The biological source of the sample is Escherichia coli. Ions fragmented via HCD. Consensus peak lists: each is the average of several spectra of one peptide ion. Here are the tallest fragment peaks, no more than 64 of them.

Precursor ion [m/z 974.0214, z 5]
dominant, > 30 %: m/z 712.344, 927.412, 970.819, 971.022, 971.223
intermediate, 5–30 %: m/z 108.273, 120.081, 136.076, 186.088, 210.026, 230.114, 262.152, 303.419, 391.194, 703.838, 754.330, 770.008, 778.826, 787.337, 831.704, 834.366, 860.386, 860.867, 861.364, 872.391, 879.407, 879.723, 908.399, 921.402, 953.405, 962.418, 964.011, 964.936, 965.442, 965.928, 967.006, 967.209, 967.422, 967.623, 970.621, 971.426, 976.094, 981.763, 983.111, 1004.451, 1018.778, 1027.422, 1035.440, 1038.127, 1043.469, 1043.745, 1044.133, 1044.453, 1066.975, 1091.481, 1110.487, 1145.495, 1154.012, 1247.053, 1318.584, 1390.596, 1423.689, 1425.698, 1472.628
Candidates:
1. QTSGFGQHGSGSSQSTGFGQYGSGSGQSSGFGQHVSGSGQSSGFGQHESR | 0.90
Modified residues: none
Molecular formula: C199H289N67O78
Share of listed intensity explained: 56%
Cleavages seen: 18 of 49
Order not fixed by the main ion series: Q1-T2, S3-G11, S12-F18, G19-Q20, G24-Q27, G30-F31, G32-Q33, H34-V35, S36-Q40, S42-G43, F44-H47, S49-R50
Fragment matches:
immonium F	120.081
immonium Y	136.076
internal GQ	186.088
b(2)	230.114
y(2)	262.152
y(3)	391.194
y(15)^2+	754.330
b(17)-H2O^2+	787.337
y(7)	860.386
b(18)-H2O^2+	860.867
b(18)-NH3^2+	861.364
y(17)^2+	872.391
y(27)^3+	879.407
y(28)^3+	908.399
y(29)^3+	927.412
b(20)-H2O^2+	953.405
b(20)^2+	962.418
y(19)^2+	964.936
y(19)^2+ isotope	965.442
y(19)^2+ 2nd isotope	965.928
prec-NH3^5+	970.621
prec-NH3^5+ isotope	970.819
prec-NH3^5+ 2nd isotope	971.022
prec-NH3^5+ 3rd isotope	971.223
y(30)^3+	981.763
y(9)	1004.451
b(11)-NH3	1027.422
b(21)-NH3^2+	1035.440
y(32)^3+	1043.469
b(11)	1044.453
y(21)^2+	1066.975
y(10)	1091.481
y(22)^2+	1110.487
y(23)-NH3^2+	1145.495
y(23)^2+	1154.012
y(27)^2+	1318.584
y(29)^2+	1390.596